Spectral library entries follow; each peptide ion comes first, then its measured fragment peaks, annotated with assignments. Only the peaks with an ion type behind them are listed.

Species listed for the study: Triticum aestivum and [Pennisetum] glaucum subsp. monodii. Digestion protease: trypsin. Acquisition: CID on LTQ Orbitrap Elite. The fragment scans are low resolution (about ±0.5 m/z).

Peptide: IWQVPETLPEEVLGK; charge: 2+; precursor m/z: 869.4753
428.16 24% (b3)
527.45 14% (b4)
606.68 9% (y11^2+ or b5-18)
771.49 18% (y7)
772.63 6% (y7 13C)
967.72 10% (b8)
985.85 5% (y9)
1114.76 4% (y10)
1211.75 100% (y11)
1212.72 76% (y11 13C)
1310.92 10% (y12)
1311.80 5% (y12 13C)
Certainty: firm